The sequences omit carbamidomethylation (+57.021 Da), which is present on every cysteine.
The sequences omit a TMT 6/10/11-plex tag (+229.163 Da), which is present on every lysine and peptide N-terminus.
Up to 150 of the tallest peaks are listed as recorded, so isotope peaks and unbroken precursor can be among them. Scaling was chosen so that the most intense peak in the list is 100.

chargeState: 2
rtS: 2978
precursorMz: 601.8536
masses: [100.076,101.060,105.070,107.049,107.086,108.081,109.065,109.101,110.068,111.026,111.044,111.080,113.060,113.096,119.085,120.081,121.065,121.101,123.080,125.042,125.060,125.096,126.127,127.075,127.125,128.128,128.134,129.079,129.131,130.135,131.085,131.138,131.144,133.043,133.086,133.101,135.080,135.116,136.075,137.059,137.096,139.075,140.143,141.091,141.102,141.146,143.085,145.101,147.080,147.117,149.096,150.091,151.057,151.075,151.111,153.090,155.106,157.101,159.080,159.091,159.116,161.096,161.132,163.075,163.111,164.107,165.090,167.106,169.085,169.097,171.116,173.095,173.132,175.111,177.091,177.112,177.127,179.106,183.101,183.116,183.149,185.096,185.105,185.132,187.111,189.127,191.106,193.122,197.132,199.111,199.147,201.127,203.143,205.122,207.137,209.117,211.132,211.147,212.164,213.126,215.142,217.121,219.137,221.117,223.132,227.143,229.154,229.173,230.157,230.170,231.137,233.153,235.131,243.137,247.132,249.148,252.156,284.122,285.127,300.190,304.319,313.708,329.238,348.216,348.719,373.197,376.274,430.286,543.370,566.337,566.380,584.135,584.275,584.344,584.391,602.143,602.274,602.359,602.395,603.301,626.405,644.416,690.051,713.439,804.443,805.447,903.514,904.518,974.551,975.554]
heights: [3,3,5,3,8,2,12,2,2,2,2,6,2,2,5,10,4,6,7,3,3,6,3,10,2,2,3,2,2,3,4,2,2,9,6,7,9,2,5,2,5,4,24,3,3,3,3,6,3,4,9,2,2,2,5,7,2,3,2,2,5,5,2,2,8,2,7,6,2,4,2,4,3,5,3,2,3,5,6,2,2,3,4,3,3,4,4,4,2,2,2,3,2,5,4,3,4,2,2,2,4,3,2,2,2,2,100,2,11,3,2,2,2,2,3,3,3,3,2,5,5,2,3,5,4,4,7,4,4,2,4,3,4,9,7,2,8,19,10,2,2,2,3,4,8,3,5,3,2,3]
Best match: VTLTCVAPL [confident]
Formula: C51[13C]4H96N11[15N]O15S
Calculated monoisotopic mass: 1201.6943 Da
Share of listed intensity explained: 26%
Bond coverage: 7 of 8
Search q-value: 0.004
From protein: Alpha-1B-glycoprotein (A1BG, P04217)
Taxon: Homo sapiens
Precursor neutral mass: 1201.693 Da
Cleavage: one end was not made by the enzyme
Ions assigned: y2 (229.154), y2 isotope (230.157), imm. C(cam) (133.043), b5 (804.443), y3 (300.190), b6 (903.514), b3 (543.370), b2 (430.286), reporter (126.127), b6 isotope (904.518), tag ion (230.170), b5 isotope (805.447), reporter (128.134), reporter (130.135), b1 (329.238), reporter (131.138), reporter (129.131), b4 (644.416), b4-H2O (626.405), b7 (974.551), reporter (127.125), reporter (128.128), reporter (131.144)

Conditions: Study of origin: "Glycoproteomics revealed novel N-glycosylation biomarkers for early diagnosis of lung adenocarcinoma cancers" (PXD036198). The sample analysed here came from Homo sapiens. The sample: material: blood plasma; extract: HILIC-enriched N-glycopeptides, deglycosylated with PNGase F; mixed groups: stage I lung adenocarcinoma and healthy controls. Proteins were subjected to digestion with trypsin. Fragment spectra were generated by HCD and measured on Q Exactive HF.